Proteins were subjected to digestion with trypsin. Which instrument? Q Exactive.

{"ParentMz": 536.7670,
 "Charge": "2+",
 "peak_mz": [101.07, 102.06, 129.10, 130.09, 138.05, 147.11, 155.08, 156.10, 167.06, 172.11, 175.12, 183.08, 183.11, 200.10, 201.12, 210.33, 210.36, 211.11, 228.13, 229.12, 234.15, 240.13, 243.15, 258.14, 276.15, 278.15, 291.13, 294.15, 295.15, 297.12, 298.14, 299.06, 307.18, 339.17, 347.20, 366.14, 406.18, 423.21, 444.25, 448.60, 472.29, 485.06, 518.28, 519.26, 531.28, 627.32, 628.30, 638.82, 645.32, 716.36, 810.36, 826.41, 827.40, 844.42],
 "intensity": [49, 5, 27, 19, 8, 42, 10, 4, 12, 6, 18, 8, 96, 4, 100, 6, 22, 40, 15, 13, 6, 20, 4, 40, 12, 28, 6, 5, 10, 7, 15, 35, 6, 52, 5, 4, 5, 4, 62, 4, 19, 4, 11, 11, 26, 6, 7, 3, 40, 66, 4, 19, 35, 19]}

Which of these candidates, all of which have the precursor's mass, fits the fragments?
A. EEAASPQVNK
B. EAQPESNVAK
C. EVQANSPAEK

C = EVQANSPAEK.

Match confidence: 99%
Labelled peaks: 147.11 -> y1, 276.15 -> y2, 347.20 -> y3, 444.25 -> y4, 531.28 -> y5, 645.32 -> y6, 716.36 -> y7, 844.42 -> y8, 229.12 -> b2, 129.10 -> y1-H2O, 130.09 -> y1-NH3, 258.14 -> y2-H2O, 627.32 -> y6-H2O, 628.30 -> y6-NH3, 826.41 -> y8-H2O, 827.40 -> y8-NH3, 211.11 -> b2-H2O, 339.17 -> b3-H2O, 102.06 -> a1, 201.12 -> a2, 172.11 -> int. QA-CO, 200.10 -> int. QA, 228.13 -> int. VQ, 298.14 -> int. PAE, 101.07 -> immonium Q